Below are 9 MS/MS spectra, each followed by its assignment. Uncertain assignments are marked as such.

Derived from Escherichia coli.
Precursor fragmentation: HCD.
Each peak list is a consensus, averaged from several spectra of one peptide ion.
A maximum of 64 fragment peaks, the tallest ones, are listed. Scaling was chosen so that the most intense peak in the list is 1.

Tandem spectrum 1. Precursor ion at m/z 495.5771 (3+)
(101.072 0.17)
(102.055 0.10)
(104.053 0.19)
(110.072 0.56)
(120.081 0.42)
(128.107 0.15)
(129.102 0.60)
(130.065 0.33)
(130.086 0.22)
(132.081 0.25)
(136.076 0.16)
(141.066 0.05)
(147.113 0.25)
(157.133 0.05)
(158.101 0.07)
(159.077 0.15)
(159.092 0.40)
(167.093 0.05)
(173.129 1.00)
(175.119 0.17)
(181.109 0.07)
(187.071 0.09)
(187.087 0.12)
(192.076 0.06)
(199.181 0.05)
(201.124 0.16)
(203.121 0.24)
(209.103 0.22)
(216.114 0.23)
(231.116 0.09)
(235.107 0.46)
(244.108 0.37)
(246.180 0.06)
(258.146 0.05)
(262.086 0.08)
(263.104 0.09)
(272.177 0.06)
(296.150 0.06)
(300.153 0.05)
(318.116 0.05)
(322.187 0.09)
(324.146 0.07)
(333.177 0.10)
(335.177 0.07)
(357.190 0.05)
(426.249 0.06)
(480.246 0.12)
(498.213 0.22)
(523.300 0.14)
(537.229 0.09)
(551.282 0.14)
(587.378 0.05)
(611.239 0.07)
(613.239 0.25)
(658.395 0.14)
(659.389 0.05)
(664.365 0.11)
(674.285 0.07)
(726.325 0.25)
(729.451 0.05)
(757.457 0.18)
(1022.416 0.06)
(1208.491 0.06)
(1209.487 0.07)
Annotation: 147.113: y1 +K, 333.177: y3 +GE, 167.093: y3++, 480.246: y4 +F, 551.282: y5 +A, 664.365: y6 +L, 129.102: y1-H2O, 130.086: y1-NH3, 258.146: y2-H2O, 102.055: immonium E, 120.081: immonium F, 136.076: immonium Y, 159.092: immonium W
Candidates: {"NDKNYWLAFGEK": "90%"}
Order taken from the database: N1-W6, G10-E11

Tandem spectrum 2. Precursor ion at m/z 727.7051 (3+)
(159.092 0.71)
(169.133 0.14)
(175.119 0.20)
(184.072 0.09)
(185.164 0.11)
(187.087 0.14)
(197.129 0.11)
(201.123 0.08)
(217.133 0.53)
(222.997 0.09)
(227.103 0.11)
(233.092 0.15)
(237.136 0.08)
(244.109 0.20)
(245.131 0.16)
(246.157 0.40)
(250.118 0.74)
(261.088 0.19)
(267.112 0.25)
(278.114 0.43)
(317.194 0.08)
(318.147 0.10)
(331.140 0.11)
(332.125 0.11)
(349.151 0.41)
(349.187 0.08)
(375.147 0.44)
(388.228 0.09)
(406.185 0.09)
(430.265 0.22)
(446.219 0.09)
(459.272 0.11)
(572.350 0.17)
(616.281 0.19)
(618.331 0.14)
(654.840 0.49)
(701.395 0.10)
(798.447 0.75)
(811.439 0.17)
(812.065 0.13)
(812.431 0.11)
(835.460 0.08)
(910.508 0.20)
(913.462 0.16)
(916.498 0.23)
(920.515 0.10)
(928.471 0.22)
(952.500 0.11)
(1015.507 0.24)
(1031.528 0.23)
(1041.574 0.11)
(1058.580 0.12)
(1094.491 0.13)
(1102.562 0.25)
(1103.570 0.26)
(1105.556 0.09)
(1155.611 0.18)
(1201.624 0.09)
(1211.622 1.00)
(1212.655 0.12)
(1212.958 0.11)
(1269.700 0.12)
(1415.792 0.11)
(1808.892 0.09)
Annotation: 175.119: y1 +R, 246.157: y2 +A, 317.194: y3 +A, 388.228: y4 +A, 459.272: y5 +A, 572.350: y6 +L, 701.395: y7 +E, 798.447: y8 +P, 1041.574: y10 +KD, 952.500: y18++, 278.114: b2 +NY, 349.151: b3 +A, 920.515: y18-CH4SO++, 261.088: b2-NH3, 331.140: b3-H2O, 332.125: b3-NH3, 250.118: a2, 318.147: internal-GM[Oxidation]L
Candidates: {"NYAVGM[Oxidation]LFLN[Deamidated]KDPELAAAAR": "99%"}
Order taken from the database: N1-Y2, V4-N10, K11-D12

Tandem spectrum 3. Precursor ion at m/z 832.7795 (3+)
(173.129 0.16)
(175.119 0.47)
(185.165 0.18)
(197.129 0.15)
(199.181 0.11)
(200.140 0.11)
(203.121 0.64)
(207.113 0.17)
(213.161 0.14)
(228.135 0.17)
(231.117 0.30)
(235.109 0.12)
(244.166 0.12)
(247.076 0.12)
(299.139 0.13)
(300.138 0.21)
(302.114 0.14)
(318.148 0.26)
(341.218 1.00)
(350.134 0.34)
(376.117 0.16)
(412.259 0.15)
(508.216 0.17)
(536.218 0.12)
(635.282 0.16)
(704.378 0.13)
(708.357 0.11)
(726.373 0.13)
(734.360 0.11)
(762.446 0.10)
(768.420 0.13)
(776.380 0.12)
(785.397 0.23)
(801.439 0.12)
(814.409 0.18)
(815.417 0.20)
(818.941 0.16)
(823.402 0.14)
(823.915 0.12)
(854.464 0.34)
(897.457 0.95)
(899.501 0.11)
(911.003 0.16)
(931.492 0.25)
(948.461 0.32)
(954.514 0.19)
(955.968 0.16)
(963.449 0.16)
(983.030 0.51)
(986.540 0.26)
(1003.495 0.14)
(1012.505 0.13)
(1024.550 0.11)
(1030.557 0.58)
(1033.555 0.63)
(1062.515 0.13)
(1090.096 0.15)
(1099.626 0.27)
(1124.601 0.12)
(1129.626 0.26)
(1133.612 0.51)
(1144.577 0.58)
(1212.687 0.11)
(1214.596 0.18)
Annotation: 175.119: y1 +R, 762.446: y7, 899.501: y8 +H, 986.540: y9 +S, 1099.626: y10 +I, 768.420: y14++, 818.941: y15++ +T, 854.464: y16++ +A, 911.003: y17++ +I, 954.514: y18++ +S, 983.030: y19++ +G, 1033.555: y20++ +T, 1090.096: y21++ +L, 1133.612: y22++ +S, 231.117: b2 +MV, 318.148: b3 +S, 200.140: y3-NH3++, 1024.550: y20-H2O++, 1124.601: y22-H2O++, 300.138: b3-H2O, 203.121: a2
Candidates: {"MVSLTGSIATGEHIISHTASSIKR": "99%"}
Order taken from the database: M1-V2, G11-I14, T18-K23

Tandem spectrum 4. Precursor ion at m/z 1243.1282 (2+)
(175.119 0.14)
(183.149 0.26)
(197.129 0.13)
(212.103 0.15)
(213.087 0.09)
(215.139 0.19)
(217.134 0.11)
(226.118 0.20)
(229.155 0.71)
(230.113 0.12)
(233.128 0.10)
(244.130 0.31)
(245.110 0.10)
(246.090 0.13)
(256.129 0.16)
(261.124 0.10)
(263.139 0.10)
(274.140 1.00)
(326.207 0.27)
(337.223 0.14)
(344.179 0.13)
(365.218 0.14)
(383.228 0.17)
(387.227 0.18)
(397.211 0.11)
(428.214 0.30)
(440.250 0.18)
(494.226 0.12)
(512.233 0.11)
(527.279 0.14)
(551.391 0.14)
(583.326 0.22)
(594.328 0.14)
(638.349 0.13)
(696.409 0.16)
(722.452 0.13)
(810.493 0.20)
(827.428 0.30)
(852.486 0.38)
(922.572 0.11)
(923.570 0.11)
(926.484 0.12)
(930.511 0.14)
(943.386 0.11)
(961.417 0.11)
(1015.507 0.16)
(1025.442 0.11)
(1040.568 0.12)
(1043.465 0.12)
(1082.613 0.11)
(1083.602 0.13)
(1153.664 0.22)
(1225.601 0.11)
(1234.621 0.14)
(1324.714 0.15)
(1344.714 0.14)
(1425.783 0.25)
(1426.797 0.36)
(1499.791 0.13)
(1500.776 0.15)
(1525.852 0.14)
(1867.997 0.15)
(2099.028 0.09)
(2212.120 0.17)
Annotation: 274.140: y3 +PAS, 387.227: y4 +I, 696.409: y7 +PLV, 1082.613: y11, 1324.714: y13 +EL, 1425.783: y14 +T, 1867.997: y18, 246.090: b2 +NM, 961.417: b9, 2099.028: b20, 2212.120: b21 +I, 256.129: y3-H2O, 810.493: y16-H2O++, 943.386: b9-H2O, 1043.465: b10-NH3, 1234.621: prec-NH3++, 344.179: internal-TEL, 1083.602: y11 13C, 1426.797: y14 13C
Candidates: {"NMSDGIN[Deamidated]DLVTELSGNKPLVIPAS": "70%", "NMSDGINDLVTELSGN[Deamidated]KPLVIPAS": "20%"}
The peaks do not settle the modification site.

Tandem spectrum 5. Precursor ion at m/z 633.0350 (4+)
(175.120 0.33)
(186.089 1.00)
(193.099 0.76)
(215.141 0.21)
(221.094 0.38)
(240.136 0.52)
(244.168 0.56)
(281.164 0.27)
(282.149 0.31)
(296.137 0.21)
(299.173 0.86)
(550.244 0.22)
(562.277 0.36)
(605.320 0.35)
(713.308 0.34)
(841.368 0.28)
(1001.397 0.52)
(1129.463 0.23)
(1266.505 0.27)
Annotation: 175.120: y1 +R, 550.244: y4 +NC[Carbamidomethyl]T, 713.308: y5 +Y, 841.368: y6 +Q, 1001.397: y7 +C[Carbamidomethyl], 1129.463: y8 +Q, 186.089: b2 +NA, 299.173: b3 +L, 281.164: b3-H2O, 282.149: b3-NH3, 215.141: internal-IT, 296.137: internal-TGH
Candidates: {"NALPAITGHIC[Carbamidomethyl]DHQC[Carbamidomethyl]QYNC[Carbamidomethyl]TR": "90%"}
Order taken from the database: N1-A2, P4-H13, N18-T20

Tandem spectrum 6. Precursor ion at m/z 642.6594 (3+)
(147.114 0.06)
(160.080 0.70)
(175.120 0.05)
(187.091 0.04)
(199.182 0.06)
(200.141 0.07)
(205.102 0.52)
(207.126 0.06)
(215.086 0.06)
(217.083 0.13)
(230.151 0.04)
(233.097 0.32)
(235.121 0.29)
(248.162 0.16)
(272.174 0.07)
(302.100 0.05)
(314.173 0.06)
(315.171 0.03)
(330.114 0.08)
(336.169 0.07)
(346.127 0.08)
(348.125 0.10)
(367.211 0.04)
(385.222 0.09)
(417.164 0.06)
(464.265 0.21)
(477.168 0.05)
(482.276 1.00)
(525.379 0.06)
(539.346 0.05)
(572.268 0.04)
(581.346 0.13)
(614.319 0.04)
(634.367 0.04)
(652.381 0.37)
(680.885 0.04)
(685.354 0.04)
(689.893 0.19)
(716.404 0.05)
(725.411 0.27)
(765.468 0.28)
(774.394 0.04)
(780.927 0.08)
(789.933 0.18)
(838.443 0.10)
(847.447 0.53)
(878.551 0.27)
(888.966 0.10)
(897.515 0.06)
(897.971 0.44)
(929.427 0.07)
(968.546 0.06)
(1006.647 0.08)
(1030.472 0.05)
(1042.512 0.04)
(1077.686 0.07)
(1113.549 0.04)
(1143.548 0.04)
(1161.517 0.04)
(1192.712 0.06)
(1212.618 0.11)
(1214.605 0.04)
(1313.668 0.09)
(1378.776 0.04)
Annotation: 147.114: y1 +K, 248.162: y2 +T, 385.222: y3 +H, 482.276: y4 +P, 581.346: y5 +V, 652.381: y6 +A, 765.468: y7 +I, 878.551: y8 +L, 1006.647: y9 +K, 1077.686: y10 +A, 539.346: y10++, 1192.712: y11 +D, 1378.776: y13 +GE, 689.893: y13++, 725.411: y14++ +A, 789.933: y15++ +E, 847.447: y16++ +D, 897.971: y17++ +T, 233.097: b2 +MT, 348.125: b3 +D, 477.168: b4 +E, 1161.517: b11, 230.151: y2-H2O, 367.211: y3-H2O, 464.265: y4-H2O, 634.367: y6-H2O, 680.885: y13-H2O++, 716.404: y14-H2O++, 780.927: y15-H2O++, 838.443: y16-H2O++, 888.966: y17-H2O++, 215.086: b2-H2O, 330.114: b3-H2O, 205.102: a2, 200.141: internal-AK, 207.126: internal-PH-CO, 217.083: internal-TD, 235.121: internal-PH, 302.100: internal-GED, 315.171: internal-DAK, 336.169: internal-PHT, 346.127: internal-TDE, 417.164: internal-TDEA
Candidates: {"MTDEAGEDAKLIAVPHTK": "99%"}
Order taken from the database: G6-E7

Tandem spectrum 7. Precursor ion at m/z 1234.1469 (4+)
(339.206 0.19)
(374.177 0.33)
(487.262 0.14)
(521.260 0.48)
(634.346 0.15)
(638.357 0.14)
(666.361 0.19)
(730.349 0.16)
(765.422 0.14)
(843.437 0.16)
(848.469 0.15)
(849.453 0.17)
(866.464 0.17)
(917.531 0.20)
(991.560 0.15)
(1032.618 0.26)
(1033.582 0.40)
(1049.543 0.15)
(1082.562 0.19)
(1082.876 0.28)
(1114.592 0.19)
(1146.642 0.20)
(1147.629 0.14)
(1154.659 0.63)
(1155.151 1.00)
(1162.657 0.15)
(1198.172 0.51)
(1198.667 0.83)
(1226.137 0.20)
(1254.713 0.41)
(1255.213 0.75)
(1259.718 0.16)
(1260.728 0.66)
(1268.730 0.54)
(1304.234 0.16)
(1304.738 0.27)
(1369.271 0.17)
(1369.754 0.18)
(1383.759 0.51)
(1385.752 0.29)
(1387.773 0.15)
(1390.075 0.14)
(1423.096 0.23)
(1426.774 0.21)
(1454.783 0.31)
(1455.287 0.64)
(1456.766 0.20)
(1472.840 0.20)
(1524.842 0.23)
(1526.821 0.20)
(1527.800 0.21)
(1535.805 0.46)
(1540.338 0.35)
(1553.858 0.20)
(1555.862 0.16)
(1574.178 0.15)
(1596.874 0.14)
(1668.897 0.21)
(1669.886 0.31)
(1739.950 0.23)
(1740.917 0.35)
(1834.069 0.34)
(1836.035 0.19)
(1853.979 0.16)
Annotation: 521.260: y5, 634.346: y6 +I, 848.469: y8 +TL, 1033.582: y10 +GQ, 1146.642: y11 +L, 1259.718: y12 +L, 1387.773: y13 +Q, 1524.842: y14 +H, 1834.069: y17 +PVL, 917.531: y17++, 1154.659: y21++, 1198.172: y22++ +S, 1254.713: y23++ +L, 1304.234: y24++ +V, 1454.783: y27++ +GDE, 1390.075: y39+++, 1423.096: y40+++ +V, 1535.805: y43+++ +PQI, 1574.178: y44+++ +N[Deamidated], 1369.754: y13-H2O, 339.206: internal-PQI, 1147.629: y11 13C, 1155.151: y21++ 13C, 1198.667: y22++ 13C, 1255.213: y23++ 13C, 1304.738: y24++ 13C, 1455.287: y27++ 13C
Candidates: {"NVN[Deamidated]PQIVEN[Deamidated]YRGGDIALGIGDEVLSPVMFPVLHQLLGQTLITTDGK": "35%", "N[Deamidated]VN[Deamidated]PQIVENYRGGDIALGIGDEVLSPVMFPVLHQLLGQTLITTDGK": "25%", "N[Deamidated]VNPQIVEN[Deamidated]YRGGDIALGIGDEVLSPVMFPVLHQLLGQTLITTDGK": "20%"}
The peaks do not settle the modification site.

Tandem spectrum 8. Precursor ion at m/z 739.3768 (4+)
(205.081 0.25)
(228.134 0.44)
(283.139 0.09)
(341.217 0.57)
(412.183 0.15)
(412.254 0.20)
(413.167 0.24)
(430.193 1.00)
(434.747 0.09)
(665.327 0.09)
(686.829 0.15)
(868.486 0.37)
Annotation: 205.081: y2 +GE, 430.193: y4 +PQ, 228.134: b2 +NL, 341.217: b3 +L, 412.254: b4 +A, 412.183: y4-H2O, 413.167: y4-NH3, 283.139: internal-PQG
Candidates: {"NLLAQPAAGTTEAKPAPAPQADTPAAAPQGE": "60%"}

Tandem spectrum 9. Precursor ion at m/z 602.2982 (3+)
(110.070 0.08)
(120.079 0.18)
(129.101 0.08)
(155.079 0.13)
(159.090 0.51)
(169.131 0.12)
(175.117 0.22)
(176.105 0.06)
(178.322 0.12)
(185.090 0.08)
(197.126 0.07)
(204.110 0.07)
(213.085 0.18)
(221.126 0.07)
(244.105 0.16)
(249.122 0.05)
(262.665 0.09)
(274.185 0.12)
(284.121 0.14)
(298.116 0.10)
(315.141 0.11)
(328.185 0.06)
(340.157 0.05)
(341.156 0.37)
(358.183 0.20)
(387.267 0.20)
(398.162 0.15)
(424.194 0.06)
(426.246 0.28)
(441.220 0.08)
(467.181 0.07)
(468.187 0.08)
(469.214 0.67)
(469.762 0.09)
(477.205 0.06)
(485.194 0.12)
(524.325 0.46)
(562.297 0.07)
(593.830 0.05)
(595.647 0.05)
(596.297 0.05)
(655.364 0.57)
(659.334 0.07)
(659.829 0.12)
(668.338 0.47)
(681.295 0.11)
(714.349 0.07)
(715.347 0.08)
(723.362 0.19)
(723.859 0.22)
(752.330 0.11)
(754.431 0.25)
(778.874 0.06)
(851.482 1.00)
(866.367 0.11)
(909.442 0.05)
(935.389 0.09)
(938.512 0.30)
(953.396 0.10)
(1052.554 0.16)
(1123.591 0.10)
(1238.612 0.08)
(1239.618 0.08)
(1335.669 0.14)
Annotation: 175.117: y1 +R, 274.185: y2 +V, 387.267: y3 +L, 524.325: y4 +H, 262.665: y4++, 655.364: y5 +M, 328.185: y5++, 754.431: y6 +V, 851.482: y7 +P, 426.246: y7++, 938.512: y8 +S, 469.762: y8++, 1052.554: y9 +N, 1123.591: y10 +A, 562.297: y10++, 1238.612: y11 +D, 1335.669: y12 +P, 668.338: y12++, 155.079: b2 +PG, 341.156: b3 +W, 659.334: y12-H2O++, 659.829: y12-NH3++, 723.859: y13-H2O++, 169.131: internal-PV-CO, 185.090: internal-SP, 197.126: internal-PV, 213.085: internal-PD, 244.105: internal-GW, 284.121: internal-PDA, 398.162: internal-PDAN, 485.194: internal-PDANS, 110.070: immonium H, 159.090: immonium W, 1239.618: y11 13C
Candidates: {"PGWQ[Deamidated]PDANSPVMHLVR": "50%", "PGWQPDAN[Deamidated]SPVMHLVR": "50%"}
The peaks do not settle the modification site.